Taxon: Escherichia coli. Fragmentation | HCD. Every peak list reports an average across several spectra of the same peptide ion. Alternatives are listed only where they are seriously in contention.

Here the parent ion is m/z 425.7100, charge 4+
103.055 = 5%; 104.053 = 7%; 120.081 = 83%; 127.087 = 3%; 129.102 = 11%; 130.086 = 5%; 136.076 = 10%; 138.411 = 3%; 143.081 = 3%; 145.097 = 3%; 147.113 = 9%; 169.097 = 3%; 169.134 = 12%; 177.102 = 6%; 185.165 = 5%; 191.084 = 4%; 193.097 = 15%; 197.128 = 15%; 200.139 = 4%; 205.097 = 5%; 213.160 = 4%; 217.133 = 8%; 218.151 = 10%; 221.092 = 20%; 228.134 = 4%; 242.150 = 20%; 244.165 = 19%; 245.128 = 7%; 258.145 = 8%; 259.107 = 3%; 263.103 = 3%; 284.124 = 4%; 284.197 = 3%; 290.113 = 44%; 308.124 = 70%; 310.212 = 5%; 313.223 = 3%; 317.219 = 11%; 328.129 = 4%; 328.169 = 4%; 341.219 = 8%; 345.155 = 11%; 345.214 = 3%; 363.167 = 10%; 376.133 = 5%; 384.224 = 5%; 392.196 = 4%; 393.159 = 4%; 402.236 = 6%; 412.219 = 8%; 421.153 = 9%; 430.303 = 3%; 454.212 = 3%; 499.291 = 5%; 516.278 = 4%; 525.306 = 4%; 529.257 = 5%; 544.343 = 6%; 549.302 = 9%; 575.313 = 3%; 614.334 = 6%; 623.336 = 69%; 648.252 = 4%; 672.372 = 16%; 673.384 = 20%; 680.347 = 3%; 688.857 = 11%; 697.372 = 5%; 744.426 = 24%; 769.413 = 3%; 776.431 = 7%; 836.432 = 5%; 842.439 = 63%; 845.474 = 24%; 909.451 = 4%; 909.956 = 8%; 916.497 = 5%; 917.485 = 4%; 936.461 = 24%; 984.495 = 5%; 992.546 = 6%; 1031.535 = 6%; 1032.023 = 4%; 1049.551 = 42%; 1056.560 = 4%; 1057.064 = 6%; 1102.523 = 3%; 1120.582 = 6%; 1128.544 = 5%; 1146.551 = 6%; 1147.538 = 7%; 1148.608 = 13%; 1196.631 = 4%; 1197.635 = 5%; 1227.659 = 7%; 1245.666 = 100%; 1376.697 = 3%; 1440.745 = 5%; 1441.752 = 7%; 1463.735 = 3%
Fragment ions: y1 +K at 147.113 | y2 +P at 244.165 | y3 +T at 345.214 | y4 +G at 402.236 | y5 +F at 549.302 | y7 +NL at 776.431 | y8 +C(+57.02) at 936.461 | y9 +L at 1049.551 | y10 +V at 1148.608 | y11 +P at 1245.666 | y11++ at 623.336 | b2 +GY at 221.092 | b3 +S at 308.124 | y1-H2O at 129.102 | y1-NH3 at 130.086 | y4-H2O at 384.224 | y9-H2O at 1031.535 | y11-H2O at 1227.659 | y11-H2O++ at 614.334 | b3-H2O at 290.113 | a2 at 193.097 | int PV-CO at 169.134 | int FG-CO at 177.102 | int VL-CO at 185.165 | int PV at 197.128 | int NL-CO at 200.139 | int FG at 205.097 | int VL at 213.160 | int NL at 228.134 | int PVL at 310.212 | int PVLC(+57.02)NL at 697.372 | imm(M) at 104.053 | imm(F) at 120.081 | imm(Y) at 136.076
Ranked matches:
  GYSM(+15.99)PVLC(+57.02)NLFGTPK | 90%
  GYSMP(+15.99)VLC(+57.02)NLFGTPK | 10%
Mods: oxidation on M4 and carbamidomethylation on C8 | Elemental formula: C76H118N18O22S2 | Cleavages seen: 12 of 14 | Protein match: 3-octaprenyl-4-hydroxybenzoate carboxy-lyase (ubiD, P0AAB4) | Residues: 57-71 | Residues the ladder does not order: G1-Y2, N9-L10